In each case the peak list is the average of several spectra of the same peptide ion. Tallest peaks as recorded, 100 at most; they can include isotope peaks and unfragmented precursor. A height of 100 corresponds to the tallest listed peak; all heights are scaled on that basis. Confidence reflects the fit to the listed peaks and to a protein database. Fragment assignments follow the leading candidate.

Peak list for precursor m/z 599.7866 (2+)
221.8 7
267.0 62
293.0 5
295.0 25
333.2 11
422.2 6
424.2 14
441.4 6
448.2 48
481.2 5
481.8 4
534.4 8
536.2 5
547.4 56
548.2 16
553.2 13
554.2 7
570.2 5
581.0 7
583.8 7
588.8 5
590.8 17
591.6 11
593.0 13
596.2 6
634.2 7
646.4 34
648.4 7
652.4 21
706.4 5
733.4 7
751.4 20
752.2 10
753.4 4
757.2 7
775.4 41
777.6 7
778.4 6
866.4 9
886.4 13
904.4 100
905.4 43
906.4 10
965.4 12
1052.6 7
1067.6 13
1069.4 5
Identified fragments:
267.0 a2
295.0 b2
333.2 y3
424.2 b3
448.2 y4
534.4 y9++
536.2 b4-NH3
547.4 y5
553.2 b4
590.8 precursor-H2O++
634.2 b5-H2O
646.4 y6
652.4 b5
733.4 b6-H2O
751.4 b6
775.4 y7
866.4 b7
886.4 y8-H2O
904.4 y8
905.4 y8 13C
965.4 b8
1052.6 b9
1067.6 y9
Sequences that fit: {"MYEEVVDVSK": "99%"}
Modifications: none; Matched intensity: 77%; Protein match: Acetoacetyl-CoA synthetase (aacs, A3QK15); Residues: 76-85

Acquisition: The sample material stems from Danio rerio. Fragmentation: CID. Fragment m/z values are accurate only to about 0.5.